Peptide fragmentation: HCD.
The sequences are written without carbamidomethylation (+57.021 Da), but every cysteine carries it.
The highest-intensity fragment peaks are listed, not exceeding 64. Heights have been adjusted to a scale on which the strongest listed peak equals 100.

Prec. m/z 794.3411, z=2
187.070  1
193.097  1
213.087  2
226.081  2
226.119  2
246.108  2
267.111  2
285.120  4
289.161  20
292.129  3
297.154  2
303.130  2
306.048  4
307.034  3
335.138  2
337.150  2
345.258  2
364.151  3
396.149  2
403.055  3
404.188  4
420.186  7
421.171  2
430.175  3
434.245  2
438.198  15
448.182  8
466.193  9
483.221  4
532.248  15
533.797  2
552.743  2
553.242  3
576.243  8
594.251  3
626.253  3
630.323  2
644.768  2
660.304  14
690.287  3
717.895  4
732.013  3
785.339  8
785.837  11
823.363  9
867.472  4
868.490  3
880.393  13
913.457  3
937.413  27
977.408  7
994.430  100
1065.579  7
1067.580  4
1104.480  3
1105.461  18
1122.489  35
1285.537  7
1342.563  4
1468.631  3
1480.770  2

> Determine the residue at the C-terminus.
Arginine, symbol R.

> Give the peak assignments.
{"y2": 289.161, "y3": 404.188, "y4": 532.248, "y5": 660.304, "y6": 823.363, "y7": 880.393, "y8": 937.413, "y9": 994.430, "y10": 1122.489, "y12": 1342.563, "b3": 246.108, "b4": 303.130, "b5": 466.193, "b6": 594.251, "y9-NH3": 977.408, "y10-H2O": 1104.480, "y10-NH3": 1105.461, "y10-H2O²⁺": 552.743, "y14-H2O": 1468.631, "b4-H2O": 285.120, "b5-H2O": 448.182, "b6-H2O": 576.243, "b8-H2O": 690.287, "a5": 438.198, "prec-H2O²⁺": 785.339, "internal YQ": 292.129, "internal YQQ": 420.186, "y10-H2O²⁺ isotope": 553.242, "prec-H2O²⁺ isotope": 785.837}

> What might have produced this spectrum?
TGSGYQGGGYQQDNR
P(correct): 99%

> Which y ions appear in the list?
y2, y3, y4, y5, y6, y7, y8, y9, y10 and y12.

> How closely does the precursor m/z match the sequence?
The calculated value is m/z 794.3428, and the resulting error is -2.1 ppm.

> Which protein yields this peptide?
Protein FAM98A (FAM98A, Q8NCA5), residues 433 to 447.